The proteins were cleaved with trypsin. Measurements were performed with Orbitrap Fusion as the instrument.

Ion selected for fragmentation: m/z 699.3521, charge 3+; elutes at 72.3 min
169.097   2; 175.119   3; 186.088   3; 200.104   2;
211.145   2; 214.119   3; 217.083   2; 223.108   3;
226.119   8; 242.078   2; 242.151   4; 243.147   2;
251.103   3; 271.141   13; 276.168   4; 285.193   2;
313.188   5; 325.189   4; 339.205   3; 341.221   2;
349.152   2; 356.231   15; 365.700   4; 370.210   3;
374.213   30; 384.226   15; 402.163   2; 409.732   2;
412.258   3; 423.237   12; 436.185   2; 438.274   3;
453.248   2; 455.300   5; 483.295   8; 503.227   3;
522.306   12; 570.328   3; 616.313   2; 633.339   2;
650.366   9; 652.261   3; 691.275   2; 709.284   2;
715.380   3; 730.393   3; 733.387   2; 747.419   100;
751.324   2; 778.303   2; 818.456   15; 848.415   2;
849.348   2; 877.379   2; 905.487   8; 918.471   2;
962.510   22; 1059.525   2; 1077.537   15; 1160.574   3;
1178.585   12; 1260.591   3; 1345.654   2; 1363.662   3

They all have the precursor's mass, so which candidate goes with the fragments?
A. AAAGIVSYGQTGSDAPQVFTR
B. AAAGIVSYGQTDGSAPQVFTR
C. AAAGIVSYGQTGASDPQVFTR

B, which is AAAGIVSYGQTDGSAPQVFTR. The b and y ion matches total 19 for A, 22 for B and 17 for C.

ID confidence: 0.99
Ion assignments: y6 = 747.419, y6(2+) = 374.213, y9 = 962.510, a5 = 356.231, y7 = 818.456, b5 = 384.226, y10 = 1077.537, b4 = 271.141, y3 = 423.237, y4 = 522.306, y11 = 1178.585, y5 = 650.366, b6 = 483.295, y8 = 905.487, int. PQ = 226.119, int. AAGI = 313.188, a6 = 455.300, y2 = 276.168, y6-NH3(2+) = 365.700, int. PQV = 325.189, int. AGI = 242.151, y1 = 175.119, y11-H2O = 1160.574, b3 = 214.119, y13 = 1363.662, y6-NH3 = 730.393, b14-H2O = 1260.591, b7 = 570.328, int. SY-CO = 223.108, int. GQ = 186.088, int. SY = 251.103, b8-H2O = 715.380, b10 = 918.471, y7(2+) = 409.732, y10-H2O = 1059.525, int. SYGQ = 436.185, a4 = 243.147, int. AP = 169.097, int. YGQ = 349.152, y5-NH3 = 633.339, int. AGIV = 341.221, y13-H2O = 1345.654, int. AAG = 200.104, b8 = 733.387, int. GQTD = 402.163, y8(2+) = 453.248, int. TD = 217.083